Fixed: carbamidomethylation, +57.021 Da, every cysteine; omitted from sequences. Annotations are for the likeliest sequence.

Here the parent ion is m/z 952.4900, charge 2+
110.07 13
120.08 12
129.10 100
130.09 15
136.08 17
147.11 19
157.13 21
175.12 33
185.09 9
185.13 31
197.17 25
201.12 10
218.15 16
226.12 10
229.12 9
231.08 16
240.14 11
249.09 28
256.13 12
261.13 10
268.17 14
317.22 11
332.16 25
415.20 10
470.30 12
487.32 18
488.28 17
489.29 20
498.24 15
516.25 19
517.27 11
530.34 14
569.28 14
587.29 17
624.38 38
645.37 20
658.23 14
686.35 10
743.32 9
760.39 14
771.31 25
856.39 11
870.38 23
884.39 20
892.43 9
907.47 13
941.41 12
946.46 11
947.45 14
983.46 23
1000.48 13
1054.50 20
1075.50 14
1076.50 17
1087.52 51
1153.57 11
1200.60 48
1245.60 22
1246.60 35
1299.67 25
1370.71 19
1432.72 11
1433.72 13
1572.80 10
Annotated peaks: 147.11 -> y1 +K | 218.15 -> y2 +A | 317.22 -> y3 +V | 487.32 -> y5 +GI | 624.38 -> y6 +H | 1000.48 -> y9 +TCD | 1087.52 -> y10 +S | 1200.60 -> y11 +I | 1299.67 -> y12 +V | 1370.71 -> y13 +A | 1572.80 -> y15 +TT | 185.13 -> b2 +AL | 332.16 -> b3 +M[Oxidation] | 129.10 -> y1-H2O | 130.09 -> y1-NH3 | 201.12 -> y2-NH3 | 470.30 -> y5-NH3 | 983.46 -> y9-NH3 | 268.17 -> b3-CH4SO | 415.20 -> b4-H2O | 516.25 -> b5-H2O | 587.29 -> b6-H2O | 686.35 -> b7-H2O | 157.13 -> a2 | 110.07 -> imm H
Top hit: ALM[Oxidation]TTAVISTCDHGIVAK
How sure: confident
Not ruled out: none
Molecular formula: C80H138N22O27S2 | Monoisotopic mass: 1902.9543 Da | Backbone bonds with an ion: 12 of 17 | Source protein: H/ACA ribonucleoprotein complex subunit DKC1 (DKC1, O60832) | Measured neutral mass: 1902.965 Da | Residues the ladder does not order: A1-L2, T10-D12, G14-I15

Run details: In terms of species, the sample is from Homo sapiens. Sample conditions: material: peripheral blood mononuclear cells; treatment: untreated control; extract: nuclear proteins; method: Q Exactive LC-MS/MS. Spectra were acquired by HCD fragmentation.